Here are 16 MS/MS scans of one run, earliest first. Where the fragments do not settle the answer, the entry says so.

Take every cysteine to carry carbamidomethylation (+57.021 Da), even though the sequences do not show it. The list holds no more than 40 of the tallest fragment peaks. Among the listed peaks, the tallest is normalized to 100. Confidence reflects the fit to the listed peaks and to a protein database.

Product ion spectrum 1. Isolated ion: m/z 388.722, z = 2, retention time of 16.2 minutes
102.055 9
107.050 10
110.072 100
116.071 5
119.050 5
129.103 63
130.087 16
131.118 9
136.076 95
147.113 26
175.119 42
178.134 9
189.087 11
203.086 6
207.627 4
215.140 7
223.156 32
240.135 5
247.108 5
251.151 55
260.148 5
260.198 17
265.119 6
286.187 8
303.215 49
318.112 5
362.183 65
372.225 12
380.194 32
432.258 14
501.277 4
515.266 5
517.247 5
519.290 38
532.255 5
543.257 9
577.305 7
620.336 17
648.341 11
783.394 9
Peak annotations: 147.113 y1 +K; 260.198 y2 +I; 577.305 y5 +MAD; 648.341 y6 +A; 517.247 b5; 129.103 y1-H2O; 130.087 y1-NH3
Possible identities:
- KAMADIK - 0.90
Monoisotopic mass: 775.4262 Da
Source protein: Basic membrane protein (tpn39b, A0A0B7GTT8)
Protein positions: 223-229
Residues whose order the peaks leave open: M3-D5
Apparently also in the isolation window: HLEYTSEKR (3+, m/z 388.20): 175.119 y1; 251.151 b2; 303.215 y2; 380.194 b3; 432.258 y3; 519.290 y4; 543.257 b4; 620.336 y5

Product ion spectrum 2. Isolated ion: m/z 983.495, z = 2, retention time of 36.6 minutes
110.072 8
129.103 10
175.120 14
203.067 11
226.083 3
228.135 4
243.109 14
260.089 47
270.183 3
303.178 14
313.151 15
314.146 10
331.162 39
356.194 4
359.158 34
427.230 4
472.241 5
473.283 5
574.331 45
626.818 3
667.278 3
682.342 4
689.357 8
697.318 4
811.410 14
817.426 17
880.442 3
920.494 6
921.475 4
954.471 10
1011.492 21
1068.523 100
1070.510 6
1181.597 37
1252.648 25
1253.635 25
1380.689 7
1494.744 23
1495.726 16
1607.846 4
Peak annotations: 175.120 y1 +R; 303.178 y3 +GA; 473.283 y5 +AV; 574.331 y6 +T; 689.357 y7 +D; 817.426 y8 +Q; 954.471 y9 +H; 1011.492 y10 +G; 1068.523 y11 +G; 1181.597 y12 +I; 1252.648 y13 +A; 626.818 y13++; 1380.689 y14 +Q; 1494.744 y15 +N; 1607.846 y16 +I; 203.067 b2 +SD; 260.089 b3 +G; 359.158 b4 +V; 472.241 b5 +I; 682.342 y14-NH3++; 697.318 b7-NH3; 880.442 b9-H2O; 331.162 a4; 228.135 IN internal; 243.109 NQ internal; 270.183 GVI internal; 314.146 NQA internal; 356.194 INQ internal; 427.230 INQA internal; 110.072 imm H
Possible identities:
- SDGVINQAIGGHQDTAVGAR - 0.99
Monoisotopic mass: 1964.9664 Da
Source protein: Citrate lyase alpha chain (citF, A0AAE6IU37)
Protein positions: 392-411
Residues whose order the peaks leave open: S1-D2, A16-V17, G18-A19

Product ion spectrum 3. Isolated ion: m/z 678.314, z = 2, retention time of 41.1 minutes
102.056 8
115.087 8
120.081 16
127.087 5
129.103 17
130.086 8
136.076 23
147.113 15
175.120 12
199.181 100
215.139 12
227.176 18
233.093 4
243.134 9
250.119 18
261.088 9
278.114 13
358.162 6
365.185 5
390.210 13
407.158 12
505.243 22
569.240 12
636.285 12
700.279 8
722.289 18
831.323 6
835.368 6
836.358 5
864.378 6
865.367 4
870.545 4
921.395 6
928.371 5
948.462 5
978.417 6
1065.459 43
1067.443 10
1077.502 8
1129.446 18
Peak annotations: 147.113 y1 +K; 365.185 y3 +SM; 569.240 y5 +GM(+15.99); 700.279 y6 +M; 831.323 y7 +M; 928.371 y8 +P; 1129.446 y11 +SGG; 227.176 b2 +II; 129.103 y1-H2O; 130.086 y1-NH3; 505.243 y5-CH4SO; 636.285 y6-CH4SO; 407.158 y7-H2O++; 864.378 y8-CH4SO; 921.395 y9-CH4SO; 978.417 y10-CH4SO; 199.181 a2
Possible identities:
- IISGGPMMGM(+15.99)SMK - 0.95
Monoisotopic mass: 1354.6117 Da
Source protein: Ion-translocating oxidoreductase complex subunit C (rnfC, A0A0B7GX01)
Protein positions: 333-345
Residues whose order the peaks leave open: S3-G5, G9-M10, S11-M12

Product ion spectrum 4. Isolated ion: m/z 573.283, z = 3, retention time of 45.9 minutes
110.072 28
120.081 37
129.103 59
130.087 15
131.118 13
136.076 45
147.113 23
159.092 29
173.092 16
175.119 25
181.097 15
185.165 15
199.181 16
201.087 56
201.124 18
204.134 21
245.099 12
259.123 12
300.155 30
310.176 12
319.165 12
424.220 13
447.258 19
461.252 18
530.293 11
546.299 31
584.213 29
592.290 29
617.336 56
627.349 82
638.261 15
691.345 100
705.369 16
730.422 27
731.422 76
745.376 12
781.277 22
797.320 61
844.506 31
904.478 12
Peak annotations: 147.113 y1 +K; 204.134 y2 +G; 319.165 y3 +D; 447.258 y4 +K; 691.345 y6 +PM(+15.99); 129.103 y1-H2O; 130.087 y1-NH3; 530.293 y5-CH4SO; 627.349 y6-CH4SO; 584.213 b5-NH3; 797.320 b7-H2O; 159.092 imm W
Possible identities:
- QGDNWVDIVPM(+15.99)KDGK - 0.90
Monoisotopic mass: 1716.8141 Da
Source protein: Flagellar filament outer layer protein FlaA (FUT82_03550, A0A0B7GV46)
Protein positions: 93-107
Residues whose order the peaks leave open: Q1-V9, P10-M11
Apparently also in the isolation window: EAVILAGGLGSR (2+, m/z 571.83): 175.119 y1; 201.087 b2; 300.155 b3; 546.299 y6; 617.336 y7; 730.422 y8

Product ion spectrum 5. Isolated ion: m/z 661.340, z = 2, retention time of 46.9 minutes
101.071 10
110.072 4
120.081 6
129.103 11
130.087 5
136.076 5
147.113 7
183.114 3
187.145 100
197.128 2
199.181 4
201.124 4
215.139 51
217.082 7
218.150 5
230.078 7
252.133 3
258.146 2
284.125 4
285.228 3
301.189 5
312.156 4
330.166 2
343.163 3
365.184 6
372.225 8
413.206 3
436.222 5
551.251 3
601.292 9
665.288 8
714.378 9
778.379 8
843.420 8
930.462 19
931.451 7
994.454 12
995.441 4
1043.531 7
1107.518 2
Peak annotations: 147.113 y1 +K; 218.150 y2 +A; 365.184 y3 +M(+15.99); 436.222 y4 +A; 551.251 y5 +D; 665.288 y6 +N; 778.379 y7 +L; 994.454 y9 +SE; 1107.518 y10 +I; 215.139 b2 +TL; 129.103 y1-H2O; 130.087 y1-NH3; 201.124 y2-NH3; 301.189 y3-CH4SO; 372.225 y4-CH4SO; 601.292 y6-CH4SO; 714.378 y7-CH4SO; 843.420 y8-CH4SO; 1043.531 y10-CH4SO; 197.128 b2-H2O; 187.145 a2; 217.082 SE internal; 230.078 ND internal; 312.156 ISE-H2O internal; 330.166 ISE internal; 343.163 LND internal
Possible identities:
- TLISELNDAM(+15.99)AK - 0.99
Monoisotopic mass: 1320.6595 Da
Source protein: Pyrophosphate--fructose 6-phosphate 1-phosphotransferase (pfp, A0A0B7GS32)
Protein positions: 322-333
Residues whose order the peaks leave open: T1-L2, S4-E5

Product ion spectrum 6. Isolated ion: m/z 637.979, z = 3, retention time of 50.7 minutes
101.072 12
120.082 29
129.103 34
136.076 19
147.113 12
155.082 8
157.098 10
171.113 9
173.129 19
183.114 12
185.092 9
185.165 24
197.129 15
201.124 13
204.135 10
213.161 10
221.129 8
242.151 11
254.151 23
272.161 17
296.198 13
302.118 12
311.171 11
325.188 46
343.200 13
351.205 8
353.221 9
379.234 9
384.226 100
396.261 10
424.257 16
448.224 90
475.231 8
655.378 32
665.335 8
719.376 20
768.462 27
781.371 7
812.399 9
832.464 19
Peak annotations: 147.113 y1 +K; 204.135 y2 +G; 351.205 y3 +F; 781.371 y7; 213.161 b2 +VI; 129.103 y1-H2O; 185.165 a2; 101.072 imm Q; 120.082 imm F
Possible identities:
- VIEDVTSASTQAEETFGK - 0.90
Monoisotopic mass: 1910.9109 Da
Source protein: Methyl-accepting chemotaxis protein (FUT82_12410, A0AAE6IUZ8)
Protein positions: 613-630
Residues whose order the peaks leave open: V1-I2, E3-Q11, A12-T15
Apparently also in the isolation window: AGLTVIGTLPGM(+15.99)K (2+, m/z 637.37): 242.151 b3; 343.200 b4; 448.224 y4; 719.376 y7; 832.464 y8

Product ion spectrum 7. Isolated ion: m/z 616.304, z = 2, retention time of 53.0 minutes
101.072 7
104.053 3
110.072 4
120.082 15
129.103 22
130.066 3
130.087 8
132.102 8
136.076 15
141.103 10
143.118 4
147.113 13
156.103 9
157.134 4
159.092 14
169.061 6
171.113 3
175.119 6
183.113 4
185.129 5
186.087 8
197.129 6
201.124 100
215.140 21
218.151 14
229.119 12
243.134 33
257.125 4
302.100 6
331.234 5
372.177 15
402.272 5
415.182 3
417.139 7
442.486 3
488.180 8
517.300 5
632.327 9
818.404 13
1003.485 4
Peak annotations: 147.113 y1 +K; 218.151 y2 +A; 331.234 y3 +I; 402.272 y4 +A; 517.300 y5 +D; 632.327 y6 +D; 818.404 y7 +W; 1003.485 y9 +GQ; 229.119 b2 +DI; 129.103 y1-H2O; 130.087 y1-NH3; 201.124 a2; 143.118 IG-CO internal; 157.134 AI-CO internal; 171.113 IG internal; 185.129 AI internal; 186.087 GQ internal; 302.100 DDA internal; 415.182 DDAI internal; 417.139 WDD internal; 488.180 WDDA internal; 101.072 imm Q; 159.092 imm W
Possible identities:
- DIGQWDDAIAK - 0.99
Monoisotopic mass: 1230.5881 Da
Residues whose order the peaks leave open: D1-I2, G3-Q4

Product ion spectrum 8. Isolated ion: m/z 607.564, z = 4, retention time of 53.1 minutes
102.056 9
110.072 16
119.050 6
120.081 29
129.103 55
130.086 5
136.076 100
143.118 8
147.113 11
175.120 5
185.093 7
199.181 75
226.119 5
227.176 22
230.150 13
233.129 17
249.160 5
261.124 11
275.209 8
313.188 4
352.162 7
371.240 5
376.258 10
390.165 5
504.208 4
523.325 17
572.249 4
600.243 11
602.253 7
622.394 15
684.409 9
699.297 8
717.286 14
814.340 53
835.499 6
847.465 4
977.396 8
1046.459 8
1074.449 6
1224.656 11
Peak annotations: 147.113 y1 +K; 275.209 y2 +K; 376.258 y3 +T; 523.325 y4 +F; 622.394 y5 +V; 835.499 y7 +NV; 1224.656 y10 +PYE; 227.176 b2 +LI; 129.103 y1-H2O; 130.086 y1-NH3; 199.181 a2; 185.093 PS internal; 230.150 TK internal; 233.129 YP-CO internal; 261.124 YP internal; 313.188 NVV internal; 352.162 DHV internal; 390.165 PYE internal; 504.208 PYEN internal; 600.243 PSYDH internal; 102.056 imm E; 110.072 imm H; 120.081 imm F; 136.076 imm Y
Possible identities:
- LIYPSYDHVDPYENVVFTKK - 0.90
Monoisotopic mass: 2426.2158 Da
Residues whose order the peaks leave open: Y3-D10, P11-E13, N14-V15

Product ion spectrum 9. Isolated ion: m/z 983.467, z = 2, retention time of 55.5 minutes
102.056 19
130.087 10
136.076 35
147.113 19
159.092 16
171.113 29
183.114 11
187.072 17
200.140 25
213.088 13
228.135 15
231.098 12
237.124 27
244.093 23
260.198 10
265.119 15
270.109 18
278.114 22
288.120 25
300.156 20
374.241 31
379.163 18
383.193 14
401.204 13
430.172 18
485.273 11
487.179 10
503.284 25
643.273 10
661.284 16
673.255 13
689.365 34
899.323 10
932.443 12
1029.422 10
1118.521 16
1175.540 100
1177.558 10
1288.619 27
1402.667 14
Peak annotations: 147.113 y1 +K; 260.198 y2 +I; 374.241 y3 +N; 503.284 y4 +E; 689.365 y5 +W; 932.443 y7 +NE; 1118.521 y9 +GE; 1175.540 y10 +G; 1288.619 y11 +I; 1402.667 y12 +N; 171.113 b2 +LG; 300.156 b3 +E; 401.204 b4 +T; 130.087 y1-NH3; 485.273 y4-H2O; 383.193 b4-H2O; 661.284 b6-NH3; 187.072 GE internal; 200.140 NI-CO internal; 213.088 ET-H2O internal; 228.135 NI internal; 231.098 ET internal; 237.124 TY-CO internal; 244.093 EN internal; 265.119 TY internal; 270.109 GET-H2O internal; 278.114 YN internal; 288.120 GET internal; 379.163 TYN internal; 430.172 NEW internal; 102.056 imm E; 136.076 imm Y; 159.092 imm W
Possible identities:
- LGETYNIGGENEWENIK - 0.99
Monoisotopic mass: 1964.9116 Da
Residues whose order the peaks leave open: L1-G2, G9-E10, N11-E12

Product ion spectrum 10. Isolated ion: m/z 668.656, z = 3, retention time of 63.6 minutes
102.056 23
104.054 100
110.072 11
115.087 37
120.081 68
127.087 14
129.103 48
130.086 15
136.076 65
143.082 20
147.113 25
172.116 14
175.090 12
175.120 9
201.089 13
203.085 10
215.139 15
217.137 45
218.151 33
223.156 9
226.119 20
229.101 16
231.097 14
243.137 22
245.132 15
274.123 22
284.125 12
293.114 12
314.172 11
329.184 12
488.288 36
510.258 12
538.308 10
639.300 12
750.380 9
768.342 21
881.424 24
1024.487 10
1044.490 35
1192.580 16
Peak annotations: 147.113 y1 +K; 218.151 y2 +A; 510.258 y4 +YE; 639.300 y5 +E; 768.342 y6 +E; 881.424 y7 +I; 1044.490 y8 +Y; 143.082 b2 +AA; 274.123 b3 +M; 129.103 y1-H2O; 130.086 y1-NH3; 329.184 y3-H2O; 115.087 a2; 175.090 AM-CO internal; 201.089 EA internal; 203.085 AM internal; 215.139 IE-CO internal; 217.137 MI-CO internal; 243.137 IE internal; 245.132 MI internal; 293.114 EY internal; 314.172 IEA internal; 102.056 imm E; 104.054 imm M; 136.076 imm Y
Possible identities:
- AAMIEAMNKYIEEYEAK - 0.99
Monoisotopic mass: 2002.9380 Da
Source protein: Lipoprotein (FUT82_13940, A0A0B7GWM5)
Protein positions: 89-105
Residues whose order the peaks leave open: I4-K9, Y14-E15

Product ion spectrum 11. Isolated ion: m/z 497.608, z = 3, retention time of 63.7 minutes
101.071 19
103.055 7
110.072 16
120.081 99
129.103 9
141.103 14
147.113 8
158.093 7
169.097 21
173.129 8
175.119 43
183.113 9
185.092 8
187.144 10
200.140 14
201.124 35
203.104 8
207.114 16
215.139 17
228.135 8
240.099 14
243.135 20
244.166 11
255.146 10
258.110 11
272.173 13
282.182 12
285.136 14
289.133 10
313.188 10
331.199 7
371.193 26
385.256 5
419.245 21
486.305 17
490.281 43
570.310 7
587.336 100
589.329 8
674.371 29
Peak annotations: 175.119 y1 +R; 419.245 y3 +LM; 490.281 y4 +A; 587.336 y5 +P; 674.371 y6 +S; 243.135 b2 +LE; 371.193 b3 +Q; 158.093 y1-NH3; 289.133 y2-NH3; 570.310 y5-NH3; 215.139 a2; 141.103 PA-CO internal; 169.097 PA internal; 173.129 SI-CO internal; 183.113 SI-H2O internal; 185.092 SP internal; 200.140 QV-CO internal; 201.124 SI internal; 228.135 QV internal; 240.099 EQ-H2O internal; 258.110 EQ internal; 282.182 PAL internal; 101.071 imm Q; 120.081 imm F
Possible identities:
- LEQVFSISPALMR - 0.99
Monoisotopic mass: 1489.7963 Da
Source protein: Putative threonine synthase (FUT82_09745, A0A0B7GSZ3)
Protein positions: 314-326
Residues whose order the peaks leave open: L1-E2, V4-I7, L11-M12

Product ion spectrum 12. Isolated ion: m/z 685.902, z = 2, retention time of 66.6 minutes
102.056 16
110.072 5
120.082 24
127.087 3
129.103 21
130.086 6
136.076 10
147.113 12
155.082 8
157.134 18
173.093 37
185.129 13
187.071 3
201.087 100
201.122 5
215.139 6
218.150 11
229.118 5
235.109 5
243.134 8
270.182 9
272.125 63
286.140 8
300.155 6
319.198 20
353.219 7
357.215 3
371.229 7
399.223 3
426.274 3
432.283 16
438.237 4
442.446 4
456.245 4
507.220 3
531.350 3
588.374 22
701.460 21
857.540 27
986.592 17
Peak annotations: 147.113 y1 +K; 218.150 y2 +A; 319.198 y3 +T; 432.283 y4 +L; 531.350 y5 +V; 588.374 y6 +G; 701.460 y7 +I; 857.540 y9 +GV; 986.592 y10 +E; 201.087 b2 +AE; 272.125 b3 +A; 129.103 y1-H2O; 130.086 y1-NH3; 201.122 y2-NH3; 173.093 a2; 157.134 AL-CO internal; 185.129 AL internal; 187.071 EG internal; 215.139 LT internal; 243.134 LE internal; 270.182 GVI internal; 286.140 EGV internal; 300.155 LEG internal; 371.229 GVLT internal; 399.223 LEGV internal; 102.056 imm E
Possible identities:
- AEALEGVIGVLTAK - 0.99
Monoisotopic mass: 1369.7817 Da
Source protein: Selenium-dependent molybdenum hydroxylase 1 (xdh, A0A0B7GUE1)
Protein positions: 214-227
Residues whose order the peaks leave open: A1-E2, G6-V7

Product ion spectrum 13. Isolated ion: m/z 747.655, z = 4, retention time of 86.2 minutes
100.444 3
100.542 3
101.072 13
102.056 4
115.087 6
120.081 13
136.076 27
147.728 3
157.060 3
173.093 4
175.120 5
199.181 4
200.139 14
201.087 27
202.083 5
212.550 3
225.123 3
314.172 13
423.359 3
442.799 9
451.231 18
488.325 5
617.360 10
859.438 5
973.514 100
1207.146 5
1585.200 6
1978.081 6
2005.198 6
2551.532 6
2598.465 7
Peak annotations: 175.120 y1 +R; 488.325 y4 +VTL; 617.360 y5 +E; 973.514 y8 +PQM; 201.087 b2 +AE; 314.172 b3 +L; 859.438 y7-NH3; 173.093 a2; 202.083 NS internal; 101.072 imm Q; 102.056 imm E; 136.076 imm Y
Possible identities:
- AELLGLGQSLIYSIQNSNIPQMEVTLR - 0.60
- other - 0.40

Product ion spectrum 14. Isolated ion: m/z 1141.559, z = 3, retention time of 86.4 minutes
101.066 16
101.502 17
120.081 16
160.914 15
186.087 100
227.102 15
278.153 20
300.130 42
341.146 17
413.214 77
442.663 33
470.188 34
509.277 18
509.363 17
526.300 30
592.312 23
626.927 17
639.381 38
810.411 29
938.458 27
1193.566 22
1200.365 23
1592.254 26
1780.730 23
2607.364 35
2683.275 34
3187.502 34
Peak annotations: 278.153 y2 +MK; 592.312 y5 +SNL; 810.411 y7 +AF; 186.087 b2 +NA; 300.130 b3 +N; 413.214 b4 +I; 526.300 b5 +I; 639.381 b6 +I; 509.277 b5-NH3; 227.102 PE internal; 341.146 PEN internal; 470.188 PENE internal; 120.081 imm F
Possible identities:
- NANIIILDEASAAADPENEYEIQQAFSNLMK - 0.90
Monoisotopic mass: 3421.6348 Da
Residues whose order the peaks leave open: N1-A2, L7-Q24, A25-F26, S27-L29, M30-K31

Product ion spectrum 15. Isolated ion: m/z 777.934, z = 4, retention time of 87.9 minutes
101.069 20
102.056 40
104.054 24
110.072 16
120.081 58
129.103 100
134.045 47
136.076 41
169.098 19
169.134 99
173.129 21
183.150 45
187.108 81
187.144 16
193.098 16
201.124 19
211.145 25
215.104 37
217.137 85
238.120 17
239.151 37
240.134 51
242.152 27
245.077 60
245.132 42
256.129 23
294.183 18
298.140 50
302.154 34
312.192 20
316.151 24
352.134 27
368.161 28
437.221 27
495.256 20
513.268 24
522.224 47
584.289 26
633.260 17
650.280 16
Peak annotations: 215.104 b2 +DV; 316.151 b3 +T; 129.103 y1-H2O; 298.140 b3-H2O; 187.108 a2; 102.056 imm E; 110.072 imm H
Possible identities:
- DVTLPASIASISEGIIDLSSITDKVTVHVK - 0.60
- other - 0.40

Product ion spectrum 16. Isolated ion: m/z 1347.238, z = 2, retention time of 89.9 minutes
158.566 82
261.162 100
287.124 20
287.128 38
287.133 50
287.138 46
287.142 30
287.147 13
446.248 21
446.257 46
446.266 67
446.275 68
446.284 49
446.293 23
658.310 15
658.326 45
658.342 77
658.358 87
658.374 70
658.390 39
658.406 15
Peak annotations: 446.275 y4; 658.358 y6 +PD; 261.162 b2 +IF; 287.133 TNA internal
Possible identities:
- IFITNAPVADIYVVFAVTTPDIGTR - 0.60
- other - 0.40

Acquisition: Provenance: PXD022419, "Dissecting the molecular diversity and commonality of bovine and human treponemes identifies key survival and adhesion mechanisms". The proteins had been digested by trypsin. MS used: Q Exactive.